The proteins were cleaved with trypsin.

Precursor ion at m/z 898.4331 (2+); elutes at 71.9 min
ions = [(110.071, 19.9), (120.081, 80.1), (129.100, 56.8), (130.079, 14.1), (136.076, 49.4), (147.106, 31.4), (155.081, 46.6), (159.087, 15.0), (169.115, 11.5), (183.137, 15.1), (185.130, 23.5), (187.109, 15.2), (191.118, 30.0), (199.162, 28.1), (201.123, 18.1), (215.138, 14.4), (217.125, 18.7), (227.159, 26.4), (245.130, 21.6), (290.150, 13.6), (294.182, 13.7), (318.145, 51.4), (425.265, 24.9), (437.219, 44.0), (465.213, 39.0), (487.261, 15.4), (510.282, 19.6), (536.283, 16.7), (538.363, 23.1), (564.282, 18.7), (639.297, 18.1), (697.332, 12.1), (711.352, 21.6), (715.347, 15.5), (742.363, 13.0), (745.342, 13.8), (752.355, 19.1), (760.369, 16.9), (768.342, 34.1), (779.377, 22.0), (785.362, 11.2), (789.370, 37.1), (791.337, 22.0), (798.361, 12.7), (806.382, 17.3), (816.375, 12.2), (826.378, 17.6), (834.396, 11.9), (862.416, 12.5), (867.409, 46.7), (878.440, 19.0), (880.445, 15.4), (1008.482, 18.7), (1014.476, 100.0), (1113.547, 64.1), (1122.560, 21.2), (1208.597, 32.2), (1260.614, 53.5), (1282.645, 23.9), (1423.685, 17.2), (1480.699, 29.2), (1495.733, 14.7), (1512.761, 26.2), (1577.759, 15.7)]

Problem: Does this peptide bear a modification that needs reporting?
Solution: None.

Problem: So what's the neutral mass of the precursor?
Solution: The calculation (m/z − 1.00728) × 2 returns 1794.852 Da.

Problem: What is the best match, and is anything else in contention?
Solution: {"AFPGYFVFVEEESFK": 0.99}

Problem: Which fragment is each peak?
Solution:
120.08 → imm F
136.08 → imm Y
191.12 → a2
294.18 → y2
318.15 → int. PGY
465.21 → int. FPGY
564.28 → int. PGYFV
639.30 → y5
711.35 → int. PGYFVF
768.34 → y6
867.41 → y7
1014.48 → y8
1113.55 → y9
1260.61 → y10
1423.69 → y11
1480.70 → y12
1577.76 → y13

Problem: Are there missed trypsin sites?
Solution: The peptide contains none.

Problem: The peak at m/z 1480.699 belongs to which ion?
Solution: Ion: y12. m/z: 1480.699. Corresponds to the last 12 residues (GYFVFVEEESFK), charge 1+.